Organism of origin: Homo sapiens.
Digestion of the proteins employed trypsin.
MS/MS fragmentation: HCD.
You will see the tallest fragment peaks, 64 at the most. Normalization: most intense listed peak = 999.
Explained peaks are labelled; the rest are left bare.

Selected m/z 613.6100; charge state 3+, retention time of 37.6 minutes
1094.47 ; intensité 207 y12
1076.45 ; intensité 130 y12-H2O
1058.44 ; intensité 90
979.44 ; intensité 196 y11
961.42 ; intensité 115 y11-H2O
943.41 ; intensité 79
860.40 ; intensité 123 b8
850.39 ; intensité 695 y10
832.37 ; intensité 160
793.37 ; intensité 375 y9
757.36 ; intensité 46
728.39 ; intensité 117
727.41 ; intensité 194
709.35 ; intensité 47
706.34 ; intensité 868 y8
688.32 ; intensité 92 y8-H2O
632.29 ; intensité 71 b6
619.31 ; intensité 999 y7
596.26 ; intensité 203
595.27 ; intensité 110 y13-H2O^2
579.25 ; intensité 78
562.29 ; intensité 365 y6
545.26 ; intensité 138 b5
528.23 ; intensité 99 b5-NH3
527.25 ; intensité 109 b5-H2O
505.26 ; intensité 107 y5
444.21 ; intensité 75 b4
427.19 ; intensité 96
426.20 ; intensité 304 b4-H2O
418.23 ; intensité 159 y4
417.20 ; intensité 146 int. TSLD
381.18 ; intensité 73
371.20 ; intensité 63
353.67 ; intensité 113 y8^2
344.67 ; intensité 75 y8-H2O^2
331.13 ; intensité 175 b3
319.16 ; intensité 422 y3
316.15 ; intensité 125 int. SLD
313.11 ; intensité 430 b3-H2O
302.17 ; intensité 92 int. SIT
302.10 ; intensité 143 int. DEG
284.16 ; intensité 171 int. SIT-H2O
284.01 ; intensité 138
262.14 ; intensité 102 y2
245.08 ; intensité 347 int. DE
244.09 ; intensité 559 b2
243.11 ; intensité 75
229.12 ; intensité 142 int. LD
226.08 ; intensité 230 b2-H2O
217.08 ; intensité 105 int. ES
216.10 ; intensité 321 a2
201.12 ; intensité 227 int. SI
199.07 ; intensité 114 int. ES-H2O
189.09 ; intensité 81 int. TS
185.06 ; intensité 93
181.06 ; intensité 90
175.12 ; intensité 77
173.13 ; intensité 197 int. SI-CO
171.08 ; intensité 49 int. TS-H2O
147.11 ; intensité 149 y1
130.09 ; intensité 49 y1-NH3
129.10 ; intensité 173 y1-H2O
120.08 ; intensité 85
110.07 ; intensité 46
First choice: NESITSLDEGSSGGSVGN[Deamidated]K
Confidence in the match: 90%
Other possibilities: none close
PTMs: deamidation on N18 | Molecular formula: C72H119N21O35 | Calculated monoisotopic mass: 1837.8177 Da | Error: -5.2 ppm | Share of listed intensity explained: 84% | Bonds covered: 17 of 18 | Protein match: SHC-transforming protein 4 (SHC4, Q6S5L8) | Protein positions: 35-53 | Order taken from the database: N1-E2